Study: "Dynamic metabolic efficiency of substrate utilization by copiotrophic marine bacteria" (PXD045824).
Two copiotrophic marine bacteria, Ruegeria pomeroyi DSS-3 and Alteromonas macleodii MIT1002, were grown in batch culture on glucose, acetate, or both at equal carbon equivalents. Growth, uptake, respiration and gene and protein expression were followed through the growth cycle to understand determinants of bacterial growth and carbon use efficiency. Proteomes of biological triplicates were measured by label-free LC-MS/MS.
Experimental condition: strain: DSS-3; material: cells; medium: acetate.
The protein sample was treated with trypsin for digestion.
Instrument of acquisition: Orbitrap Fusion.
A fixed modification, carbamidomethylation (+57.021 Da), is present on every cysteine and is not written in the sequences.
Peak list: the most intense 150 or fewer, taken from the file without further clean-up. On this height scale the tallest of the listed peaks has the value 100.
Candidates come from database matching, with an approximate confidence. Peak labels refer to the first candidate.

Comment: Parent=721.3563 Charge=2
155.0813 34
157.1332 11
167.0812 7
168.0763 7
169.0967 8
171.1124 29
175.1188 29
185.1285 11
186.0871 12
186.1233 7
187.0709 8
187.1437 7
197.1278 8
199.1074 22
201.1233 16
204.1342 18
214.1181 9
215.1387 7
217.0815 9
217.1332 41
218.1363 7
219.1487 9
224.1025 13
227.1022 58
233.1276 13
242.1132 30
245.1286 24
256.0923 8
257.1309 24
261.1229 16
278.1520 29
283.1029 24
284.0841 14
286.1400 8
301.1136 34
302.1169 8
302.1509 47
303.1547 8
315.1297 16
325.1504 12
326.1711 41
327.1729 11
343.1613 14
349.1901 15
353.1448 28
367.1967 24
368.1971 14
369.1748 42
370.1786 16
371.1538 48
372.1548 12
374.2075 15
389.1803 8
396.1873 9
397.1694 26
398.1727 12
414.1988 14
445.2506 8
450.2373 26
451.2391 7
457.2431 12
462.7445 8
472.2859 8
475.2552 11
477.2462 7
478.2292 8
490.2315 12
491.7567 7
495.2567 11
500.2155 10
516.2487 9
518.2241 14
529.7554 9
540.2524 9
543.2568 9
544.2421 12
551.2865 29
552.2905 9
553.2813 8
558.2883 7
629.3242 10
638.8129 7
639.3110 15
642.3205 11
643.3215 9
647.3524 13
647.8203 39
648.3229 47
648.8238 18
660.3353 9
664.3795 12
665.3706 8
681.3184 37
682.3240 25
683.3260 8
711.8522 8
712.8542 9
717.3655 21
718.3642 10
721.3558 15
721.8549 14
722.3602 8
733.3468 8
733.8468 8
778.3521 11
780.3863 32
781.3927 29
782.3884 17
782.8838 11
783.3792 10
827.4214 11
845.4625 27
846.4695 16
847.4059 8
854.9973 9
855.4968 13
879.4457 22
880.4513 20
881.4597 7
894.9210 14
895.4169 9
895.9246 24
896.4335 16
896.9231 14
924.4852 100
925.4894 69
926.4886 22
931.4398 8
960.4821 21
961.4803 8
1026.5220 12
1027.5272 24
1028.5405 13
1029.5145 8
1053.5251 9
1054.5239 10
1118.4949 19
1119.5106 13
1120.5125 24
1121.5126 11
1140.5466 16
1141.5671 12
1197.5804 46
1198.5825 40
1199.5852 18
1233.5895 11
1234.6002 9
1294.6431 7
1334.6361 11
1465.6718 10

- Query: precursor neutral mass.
  In daltons, 1440.698, from (m/z − 1.00728) × 2.

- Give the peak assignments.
  278.1520 y(2) +MK, 349.1901 y(3) +A, 450.2373 y(4) +T, 551.2865 y(5) +T, 664.3795 y(6) +L, 827.4214 y(7) +Y, 924.4852 y(8) +P, 462.7445 y(8)++, 1053.5251 y(9) +E, 1140.5466 y(10) +S, 1197.5804 y(11) +G, 1294.6431 y(12) +P, 647.8203 y(12)++, 245.1286 b(2) +FP, 302.1509 b(3) +G, 389.1803 b(4) +S, 518.2241 b(5) +E, 778.3521 b(7) +PY, 261.1229 y(2)-NH3, 647.3524 y(6)-NH3, 638.8129 y(12)-H2O++, 639.3110 y(12)-NH3++, 500.2155 b(5)-H2O, 217.1332 a(2), 490.2315 a(5), 721.3558 precursor++, 224.1025 int. PGS-H2O, 242.1132 int. PGS, 371.1538 int. PGSE, 374.2075 int. PYL, 475.2552 int. PYLT, 218.1363 a(2) isotope, 303.1547 b(3) isotope, 372.1548 int. PGSE isotope, 451.2391 y(4) isotope, 552.2905 y(5) isotope, 648.3229 y(12)++ isotope, 648.8238 y(12)++ 2nd isotope, 721.8549 precursor++ isotope, 722.3602 precursor++ 2nd isotope, 925.4894 y(8) isotope, 926.4886 y(8) 2nd isotope, 1054.5239 y(9) isotope, 1198.5825 y(11) isotope, 1199.5852 y(11) 2nd isotope

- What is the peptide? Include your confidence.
  1. FPGSEPYLTTAMK (0.99)
Further peaks fit a co-eluting peptide: QGDIFVVGEQYGK, 2+, precursor 720.36. Ions: 186.0871 b(2), 204.1342 y(2), 301.1136 b(3), 367.1967 y(3), 414.1988 b(4), 495.2567 y(4), 660.3353 b(6), 681.3184 y(6), 780.3863 y(7), 1026.5220 y(9)